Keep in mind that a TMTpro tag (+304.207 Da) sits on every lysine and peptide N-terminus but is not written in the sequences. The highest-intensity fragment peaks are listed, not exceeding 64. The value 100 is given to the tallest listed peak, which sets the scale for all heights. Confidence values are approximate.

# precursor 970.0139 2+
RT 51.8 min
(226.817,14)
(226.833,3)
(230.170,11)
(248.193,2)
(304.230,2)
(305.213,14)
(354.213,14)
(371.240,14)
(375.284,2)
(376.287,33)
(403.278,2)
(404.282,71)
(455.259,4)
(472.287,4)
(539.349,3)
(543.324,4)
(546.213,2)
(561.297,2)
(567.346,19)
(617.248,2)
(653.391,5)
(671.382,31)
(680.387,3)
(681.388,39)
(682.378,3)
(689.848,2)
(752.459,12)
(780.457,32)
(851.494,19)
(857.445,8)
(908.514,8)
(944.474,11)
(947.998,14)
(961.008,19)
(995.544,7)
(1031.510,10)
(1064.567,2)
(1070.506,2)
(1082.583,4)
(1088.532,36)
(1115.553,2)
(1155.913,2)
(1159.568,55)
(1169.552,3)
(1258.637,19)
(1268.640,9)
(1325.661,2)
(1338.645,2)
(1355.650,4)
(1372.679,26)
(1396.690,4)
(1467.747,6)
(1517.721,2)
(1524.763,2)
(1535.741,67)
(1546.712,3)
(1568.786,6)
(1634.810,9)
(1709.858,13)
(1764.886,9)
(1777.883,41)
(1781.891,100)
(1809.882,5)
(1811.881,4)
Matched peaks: 305.213 tag ion, 354.213 y3-NH3, 371.240 y3, 376.287 a1, 404.282 b1, 455.259 y4-NH3, 472.287 y4, 539.349 a2, 543.324 y5, 567.346 b2, 653.391 a3, 671.382 y7, 681.388 b3, 752.459 a4, 780.457 b4, 851.494 b5, 857.445 y9, 908.514 b6, 944.474 y10, 961.008 p-H2O++, 995.544 b7, 1031.510 y11, 1064.567 b8-H2O, 1082.583 b8, 1088.532 y12, 1159.568 y13, 1258.637 y14, 1268.640 b10, 1325.661 b11, 1355.650 y15-NH3, 1372.679 y15, 1396.690 b12, 1467.747 b13, 1517.721 y16-H2O, 1535.741 y16, 1568.786 b14
Call: VYNVAGSSGEGAATPVR [very high]
Theoretical neutral mass: 1938.0131 Da; Precursor error: +0.1 ppm; Explained intensity: 71%; Cleavages seen: 13 of 16; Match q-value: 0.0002; Order not fixed by the main ion series: G9-E10, P15-R17

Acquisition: Species: Bdellovibrio bacteriovorus HD100. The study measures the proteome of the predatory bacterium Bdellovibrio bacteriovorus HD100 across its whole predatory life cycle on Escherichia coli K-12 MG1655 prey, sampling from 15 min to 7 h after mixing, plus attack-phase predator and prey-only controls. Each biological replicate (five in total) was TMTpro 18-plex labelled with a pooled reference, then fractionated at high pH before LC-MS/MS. Recorded for this sample: strain: HD100 and K-12 MG1655; material: cell pellet; genotype: wild type; medium: Ca/HEPES buffer. Proteins were subjected to digestion with trypsin. The spectra were recorded on Orbitrap Fusion Lumos.